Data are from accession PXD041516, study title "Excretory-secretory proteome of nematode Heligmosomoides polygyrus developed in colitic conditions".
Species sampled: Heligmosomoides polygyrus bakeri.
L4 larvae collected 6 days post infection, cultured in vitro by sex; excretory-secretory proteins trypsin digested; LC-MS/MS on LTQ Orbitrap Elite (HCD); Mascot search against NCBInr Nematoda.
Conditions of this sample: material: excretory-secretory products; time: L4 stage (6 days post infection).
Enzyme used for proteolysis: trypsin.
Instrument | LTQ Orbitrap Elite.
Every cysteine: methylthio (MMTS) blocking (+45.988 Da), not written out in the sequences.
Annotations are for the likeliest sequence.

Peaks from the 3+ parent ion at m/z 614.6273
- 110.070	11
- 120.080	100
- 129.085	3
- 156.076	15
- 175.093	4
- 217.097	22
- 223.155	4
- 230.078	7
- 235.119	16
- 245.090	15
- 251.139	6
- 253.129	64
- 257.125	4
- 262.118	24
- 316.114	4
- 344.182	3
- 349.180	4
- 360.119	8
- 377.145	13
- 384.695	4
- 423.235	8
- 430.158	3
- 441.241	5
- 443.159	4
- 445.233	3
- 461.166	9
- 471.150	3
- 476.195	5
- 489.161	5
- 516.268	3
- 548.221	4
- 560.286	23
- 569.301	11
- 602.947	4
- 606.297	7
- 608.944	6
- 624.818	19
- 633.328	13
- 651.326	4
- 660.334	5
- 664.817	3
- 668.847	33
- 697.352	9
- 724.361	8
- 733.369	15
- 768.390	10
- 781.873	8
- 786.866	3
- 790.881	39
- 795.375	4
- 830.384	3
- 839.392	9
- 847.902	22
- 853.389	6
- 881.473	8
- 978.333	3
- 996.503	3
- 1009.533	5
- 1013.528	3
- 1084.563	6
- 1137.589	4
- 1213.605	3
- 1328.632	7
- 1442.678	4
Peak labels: y1 156.076 | y2 253.129 | y4 423.235 | y6 697.352 | y6++ 349.180 | y7 768.390 | y7++ 384.695 | y8 881.473 | y8++ 441.241 | y9 1009.533 | y10 1137.589 | y10++ 569.301 | y11++ 633.328 | y12++ 668.847 | y13++ 733.369 | y14++ 790.881 | y15++ 847.902 | b2 262.118 | b3 377.145 | b14++ 795.375 | y2-H2O 235.119 | y11-NH3++ 624.818 | y12-NH3++ 660.334 | y13-H2O++ 724.361 | y14-H2O++ 781.873 | y15-NH3++ 839.392 | b2-NH3 245.090 | b3-NH3 360.119 | b4-NH3 489.161 | b14-NH3++ 786.866 | int. ND 230.078 | int. QQ 257.125 | int. DEA 316.114 | int. NDEA 430.158 | int. HHGL 445.233 | imm. H 110.070 | imm. F 120.080
Candidate sequences:
1. FNDEAQQQLAHHGLPH (prob. 99%)
Modified residues: none
Chemical formula: C80H116N26O25
Calculated mass: 1840.8605 Da
Bond coverage: 13 of 15
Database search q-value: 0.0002
Organism: Heligmosomoides polygyrus
Precursor neutral mass: 1840.860 Da
Specificity: one end was not made by the enzyme
Order not fixed by the main ion series: G13-L14